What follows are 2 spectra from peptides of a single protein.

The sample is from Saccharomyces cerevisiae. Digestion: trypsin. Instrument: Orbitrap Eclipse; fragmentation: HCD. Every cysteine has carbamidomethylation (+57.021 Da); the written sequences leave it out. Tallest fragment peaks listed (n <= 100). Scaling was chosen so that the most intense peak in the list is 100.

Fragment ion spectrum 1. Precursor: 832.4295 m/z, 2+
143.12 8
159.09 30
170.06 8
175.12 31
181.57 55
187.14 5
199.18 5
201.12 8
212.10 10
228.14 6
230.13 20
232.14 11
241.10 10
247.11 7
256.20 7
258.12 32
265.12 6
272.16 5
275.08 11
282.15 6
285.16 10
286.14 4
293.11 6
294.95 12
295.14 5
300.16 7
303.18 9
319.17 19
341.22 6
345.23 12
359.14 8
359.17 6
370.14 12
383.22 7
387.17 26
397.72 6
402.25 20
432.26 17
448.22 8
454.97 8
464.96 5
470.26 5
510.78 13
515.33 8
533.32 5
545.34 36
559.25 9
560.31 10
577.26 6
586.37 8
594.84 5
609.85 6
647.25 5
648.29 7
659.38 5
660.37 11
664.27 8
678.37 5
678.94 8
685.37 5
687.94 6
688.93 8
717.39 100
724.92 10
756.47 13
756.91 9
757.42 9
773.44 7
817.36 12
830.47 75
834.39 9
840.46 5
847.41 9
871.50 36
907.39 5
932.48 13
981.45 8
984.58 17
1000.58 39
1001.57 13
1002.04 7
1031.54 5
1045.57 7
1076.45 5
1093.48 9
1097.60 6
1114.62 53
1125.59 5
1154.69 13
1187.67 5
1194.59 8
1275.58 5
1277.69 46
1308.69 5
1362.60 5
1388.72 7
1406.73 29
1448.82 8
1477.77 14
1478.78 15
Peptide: WAEYNK[Acetyl]IGDILSGR [99%]
Identified fragments: 143.12 = imm(K(ac)); 159.09 = imm(W); 175.12 = y1; 201.12 = internal-LS; 230.13 = a2; 232.14 = y2; 258.12 = b2; 265.12 = internal-EY-CO; 285.16 = internal-NK[Acetyl]; 286.14 = internal-IGD; 293.11 = internal-EY; 319.17 = y3; 341.22 = internal-K[Acetyl]IG; 359.17 = a3; 387.17 = b3; 432.26 = y4; 448.22 = internal-YNK[Acetyl]; 545.34 = y5; 577.26 = internal-EYNK[Acetyl]; 647.25 = b5-NH3; 660.37 = y6; 664.27 = b5; 717.39 = y7; 817.36 = b6-NH3; 830.47 = y8; 834.39 = b6; 1000.58 = y9; 1097.60 = y10-NH3; 1114.62 = y10; 1277.69 = y11; 1388.72 = y12-H2O; 1406.73 = y12; 1477.77 = y13; 1478.78 = y13 M+1

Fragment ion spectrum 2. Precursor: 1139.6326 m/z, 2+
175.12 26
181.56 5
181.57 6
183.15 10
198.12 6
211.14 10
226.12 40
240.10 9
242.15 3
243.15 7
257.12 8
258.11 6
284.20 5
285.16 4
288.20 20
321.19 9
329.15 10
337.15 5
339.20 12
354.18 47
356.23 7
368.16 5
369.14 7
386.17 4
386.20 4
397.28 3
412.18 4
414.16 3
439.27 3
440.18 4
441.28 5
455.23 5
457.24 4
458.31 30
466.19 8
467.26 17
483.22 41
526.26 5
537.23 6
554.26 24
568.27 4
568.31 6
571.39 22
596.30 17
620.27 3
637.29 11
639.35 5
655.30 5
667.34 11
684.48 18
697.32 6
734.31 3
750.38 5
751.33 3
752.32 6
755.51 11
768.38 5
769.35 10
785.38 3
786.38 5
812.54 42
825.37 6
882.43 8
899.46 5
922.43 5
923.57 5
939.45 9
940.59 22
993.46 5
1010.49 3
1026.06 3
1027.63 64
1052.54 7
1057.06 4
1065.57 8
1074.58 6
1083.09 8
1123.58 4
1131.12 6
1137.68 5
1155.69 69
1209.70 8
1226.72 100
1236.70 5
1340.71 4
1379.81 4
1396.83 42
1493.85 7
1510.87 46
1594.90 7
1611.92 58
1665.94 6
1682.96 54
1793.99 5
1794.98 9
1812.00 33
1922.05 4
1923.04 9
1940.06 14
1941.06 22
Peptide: IPQQEATNK[Acetyl]AQSQGALLK[Acetyl]IR [90%]
Identified fragments: 175.12 = y1; 183.15 = a2; 198.12 = internal-PQ-CO; 211.14 = b2; 226.12 = internal-PQ; 240.10 = internal-QE-H2O; 242.15 = internal-K[Acetyl]A; 257.12 = internal-QQ; 258.11 = internal-QE; 284.20 = internal-LK[Acetyl]; 285.16 = internal-NK[Acetyl]; 288.20 = y2; 321.19 = b3-H2O; 329.15 = internal-QEA; 339.20 = b3; 354.18 = internal-PQQ; 368.16 = internal-QQE-H2O; 386.17 = internal-QQE; 386.20 = internal-TNK[Acetyl]; 397.28 = internal-LLK[Acetyl]; 439.27 = a4; 441.28 = y3-NH3; 457.24 = internal-ATNK[Acetyl]; 458.31 = y3; 467.26 = b4; 483.22 = internal-PQQE; 554.26 = internal-PQQEA; 568.31 = a5; 571.39 = y4; 596.30 = b5; 639.35 = a6; 655.30 = internal-PQQEAT; 667.34 = b6; 684.48 = y5; 750.38 = b7-H2O; 755.51 = y6; 812.54 = y7; 882.43 = b8; 923.57 = y8-NH3; 940.59 = y8; 1026.06 = y18-NH3^2; 1027.63 = y9; 1052.54 = b9; 1074.58 = y19-NH3^2; 1083.09 = y19^2; 1123.58 = b10; 1131.12 = prec-NH3^2; 1137.68 = y10-H2O; 1155.69 = y10; 1209.70 = y11-NH3; 1226.72 = y11; 1379.81 = y12-NH3; 1396.83 = y12; 1493.85 = y13-NH3; 1510.87 = y13; 1594.90 = y14-NH3; 1611.92 = y14; 1665.94 = y15-NH3; 1682.96 = y15; 1793.99 = y16-H2O; 1794.98 = y16-NH3; 1812.00 = y16; 1922.05 = y17-H2O; 1923.04 = y17-NH3; 1940.06 = y17; 1941.06 = y17 M+1

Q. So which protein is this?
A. ATP-dependent 6-phosphofructokinase subunit alpha (PFK1, P16861).

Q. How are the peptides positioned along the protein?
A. IPQQEATNKAQSQGALLKIR (81-100), WAEYNKIGDILSGR (959-972).

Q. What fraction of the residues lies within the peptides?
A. The peptides cover 34 of the 987 residues, i.e. 3%.